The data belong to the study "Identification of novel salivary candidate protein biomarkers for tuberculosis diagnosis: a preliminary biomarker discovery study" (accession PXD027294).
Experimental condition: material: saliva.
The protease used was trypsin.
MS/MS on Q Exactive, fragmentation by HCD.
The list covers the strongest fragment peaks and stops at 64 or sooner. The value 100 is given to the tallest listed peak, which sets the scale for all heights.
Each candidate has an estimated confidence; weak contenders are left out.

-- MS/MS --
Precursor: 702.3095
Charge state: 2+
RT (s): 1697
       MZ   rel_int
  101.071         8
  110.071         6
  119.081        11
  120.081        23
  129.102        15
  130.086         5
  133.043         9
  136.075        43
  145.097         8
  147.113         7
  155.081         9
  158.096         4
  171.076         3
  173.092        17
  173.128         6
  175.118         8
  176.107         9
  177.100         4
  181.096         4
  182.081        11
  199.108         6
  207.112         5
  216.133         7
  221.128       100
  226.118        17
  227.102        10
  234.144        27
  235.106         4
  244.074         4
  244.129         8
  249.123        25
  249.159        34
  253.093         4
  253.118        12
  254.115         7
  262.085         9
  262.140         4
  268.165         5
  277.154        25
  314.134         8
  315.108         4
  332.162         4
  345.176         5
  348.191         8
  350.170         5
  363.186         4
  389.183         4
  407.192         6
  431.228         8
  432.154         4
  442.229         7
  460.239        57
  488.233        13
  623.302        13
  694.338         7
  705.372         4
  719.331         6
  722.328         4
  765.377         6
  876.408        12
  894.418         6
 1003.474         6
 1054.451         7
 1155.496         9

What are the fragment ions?
ion	m/z
y1 +K	147.113
y2 +S	234.144
y3 +E	363.186
y4 +P	460.239
y5 +Y	623.302
y6 +A	694.338
y7 +A	765.377
y8 +T[+27.9949]	894.418
y9 +C[+57.0215]	1054.451
y10 +T	1155.496
b2 +TF	249.123
b3 +T	350.170
y1-H2O	129.102
y1-NH3	130.086
y2-H2O	216.133
y3-H2O	345.176
y4-H2O	442.229
y8-H2O	876.408
b3-H2O	332.162
a2	221.128
internal PE-CO	199.108
internal AY-CO	207.112
internal PE	227.102
internal AY	235.106
internal TC[+57.0215]-H2O	244.074
internal TC[+57.0215]	262.085
internal PES	314.134
internal C[+57.0215]T[+27.9949]AA	432.154
imm(F)	120.081
imm(C(cam))	133.043
imm(Y)	136.075

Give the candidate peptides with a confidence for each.
TFTC[+57.0215]T[+27.9949]AAYPESK
Match probability: 90%

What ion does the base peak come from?
The peak at m/z 221.128 comes from a2, that is, the first 2 residues (TF), charge 1+, minus CO.

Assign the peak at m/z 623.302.
The signal at m/z 623.302 corresponds to y5, namely the last 5 residues (YPESK), charge 1+.

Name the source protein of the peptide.
Immunoglobulin heavy constant alpha 1 (IGHA1, P01876), residues 201 to 212.